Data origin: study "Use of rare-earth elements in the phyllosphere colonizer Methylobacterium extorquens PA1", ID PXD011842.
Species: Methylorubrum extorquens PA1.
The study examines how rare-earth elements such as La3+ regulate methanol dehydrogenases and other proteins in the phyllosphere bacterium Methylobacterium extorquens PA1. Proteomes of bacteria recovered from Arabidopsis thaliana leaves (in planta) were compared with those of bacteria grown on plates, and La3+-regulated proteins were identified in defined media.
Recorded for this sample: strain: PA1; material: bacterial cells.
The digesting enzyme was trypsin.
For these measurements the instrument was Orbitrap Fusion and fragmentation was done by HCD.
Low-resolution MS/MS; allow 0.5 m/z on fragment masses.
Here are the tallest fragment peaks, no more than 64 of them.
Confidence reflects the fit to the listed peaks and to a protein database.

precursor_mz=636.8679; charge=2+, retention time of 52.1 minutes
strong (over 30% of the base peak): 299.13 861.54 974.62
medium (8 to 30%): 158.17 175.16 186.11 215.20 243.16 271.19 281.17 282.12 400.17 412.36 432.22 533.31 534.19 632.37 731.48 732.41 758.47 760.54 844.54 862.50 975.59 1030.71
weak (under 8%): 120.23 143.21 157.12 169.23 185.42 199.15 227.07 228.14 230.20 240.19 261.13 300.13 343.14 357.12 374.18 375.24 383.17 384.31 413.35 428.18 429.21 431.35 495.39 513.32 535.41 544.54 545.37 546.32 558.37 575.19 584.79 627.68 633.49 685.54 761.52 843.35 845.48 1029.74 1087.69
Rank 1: NALITQVTGTVR
Confidence in the match: near certain, 99%
PTMs: none | Chemical formula: C54H97N17O18 | Monoisotopic mass: 1271.7197 Da | Backbone bonds with an ion: 9 of 11 | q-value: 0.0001 | Protein: Malonyl CoA-acyl carrier protein transacylase (fabD, A0AAX3WK24) | Protein's organism: Methylorubrum extorquens | Neutral mass: 1271.721 Da
Assigned peaks: y1-H2O at 157.12; a2 or y1-NH3 at 158.17; b2-NH3 at 169.23; y1 at 175.16; b2 at 186.11; a3 at 271.19; b3-H2O at 281.17; b3 at 299.13; y3 at 375.24; a4 at 384.31; b4 at 412.36; b4 13C at 413.35; y8^2+ at 431.35; y4 at 432.22; b5-H2O at 495.39; b5 at 513.32; y5 at 533.31; y5 13C at 534.19; y10^2+ at 544.54; y6 at 632.37; y6 13C at 633.49; y7 at 760.54; y7 13C at 761.52; y8-NH3 at 844.54; y8-NH3 13C at 845.48; y8 at 861.54; y8 13C at 862.50; y9 at 974.62; y9 13C at 975.59; y10 at 1087.69